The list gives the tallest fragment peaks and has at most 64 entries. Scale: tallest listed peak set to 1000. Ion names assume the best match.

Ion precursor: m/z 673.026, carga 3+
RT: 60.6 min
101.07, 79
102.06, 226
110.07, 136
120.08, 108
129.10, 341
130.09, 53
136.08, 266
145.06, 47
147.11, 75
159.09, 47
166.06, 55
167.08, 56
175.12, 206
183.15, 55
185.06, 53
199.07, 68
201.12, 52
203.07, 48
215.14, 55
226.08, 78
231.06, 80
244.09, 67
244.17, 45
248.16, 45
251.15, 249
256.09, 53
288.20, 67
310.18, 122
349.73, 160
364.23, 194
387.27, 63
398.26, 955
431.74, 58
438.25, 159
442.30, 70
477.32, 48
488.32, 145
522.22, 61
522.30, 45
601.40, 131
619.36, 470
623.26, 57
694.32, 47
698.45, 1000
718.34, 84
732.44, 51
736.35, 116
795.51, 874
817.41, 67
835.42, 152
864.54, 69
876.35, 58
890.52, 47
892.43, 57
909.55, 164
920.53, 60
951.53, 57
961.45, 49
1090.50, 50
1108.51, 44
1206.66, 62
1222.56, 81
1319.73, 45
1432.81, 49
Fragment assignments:
102.06,Imm-E
136.08,Imm-Y
145.06,GS internal
175.12,y1+
201.12,TV internal
203.07,a2+
215.14,TL internal
226.08,EN-H2O internal
231.06,b2+
244.09,EN internal
288.20,y2+
349.73,y6++
387.27,y3+
398.26,y7++
442.30,KTLV internal
488.32,y4+
522.22,b4+
601.40,y5+
623.26,b5+
698.45,y6+
718.34,b6-H2O+
736.35,b6+
795.51,y7+
817.41,b7-H2O+
835.42,b7+
909.55,y8+
951.53,y17++
1090.50,b10-H2O+
1108.51,b10+
1222.56,b11+
Candidate sequences: {"DDYKTLVGSENPPLTVIR": 0.99}
Source protein: Ras GTPase-activating-like protein IQGAP2 (IQGAP2, Q13576); Location: 768-785; Organism: Homo sapiens

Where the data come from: The sample analysed here came from Homo sapiens. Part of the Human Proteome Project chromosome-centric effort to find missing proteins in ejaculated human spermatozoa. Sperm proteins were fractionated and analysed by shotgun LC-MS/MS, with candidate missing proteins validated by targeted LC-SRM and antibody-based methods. Experimental condition: material: ejaculated spermatozoa. Digestion protease: trypsin. MS/MS fragmentation: HCD.